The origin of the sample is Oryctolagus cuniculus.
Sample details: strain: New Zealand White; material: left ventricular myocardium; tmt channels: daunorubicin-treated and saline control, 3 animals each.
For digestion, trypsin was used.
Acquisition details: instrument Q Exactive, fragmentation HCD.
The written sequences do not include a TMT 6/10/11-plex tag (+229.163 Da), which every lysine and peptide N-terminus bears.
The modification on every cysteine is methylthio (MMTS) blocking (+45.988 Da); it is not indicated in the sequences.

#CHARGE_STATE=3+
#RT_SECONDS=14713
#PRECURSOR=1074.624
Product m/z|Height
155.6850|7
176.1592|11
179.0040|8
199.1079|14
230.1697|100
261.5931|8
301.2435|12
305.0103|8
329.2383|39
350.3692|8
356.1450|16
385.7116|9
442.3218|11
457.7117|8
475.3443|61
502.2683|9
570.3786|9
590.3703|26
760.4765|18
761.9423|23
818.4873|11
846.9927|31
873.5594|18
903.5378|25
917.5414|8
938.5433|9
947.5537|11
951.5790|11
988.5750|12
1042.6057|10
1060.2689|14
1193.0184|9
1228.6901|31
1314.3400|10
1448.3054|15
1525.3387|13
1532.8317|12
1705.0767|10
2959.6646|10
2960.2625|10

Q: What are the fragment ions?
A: 475.3443 -> y2; 590.3703 -> y3; 760.4765 -> y5; 873.5594 -> y6; 1228.6901 -> y9; 329.2383 -> b1; 442.3218 -> b2; 570.3786 -> b3; 761.9423 -> b11++; 818.4873 -> b12++; 846.9927 -> b13++; 903.5378 -> b14++; 951.5790 -> b6-NH3; 938.5433 -> b15-NH3++; 988.5750 -> b16-H2O++; 301.2435 -> a1; 199.1079 -> int PT; 356.1450 -> int PEE; 230.1697 -> intact tag

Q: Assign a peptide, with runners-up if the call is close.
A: {"VIQELRPTLNELGISTPEELGLDKV": "99%"}

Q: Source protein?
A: Cytochrome c oxidase subunit 5A, mitochondrial (COX5A, G1TZN7), residues 158 to 182.

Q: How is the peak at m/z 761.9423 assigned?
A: The ion observed at m/z 761.9423 is b11++. It represents the first 11 residues (VIQELRPTLNE), charge 2+.

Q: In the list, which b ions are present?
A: b1, b2, b3, b11, b12, b13 and b14.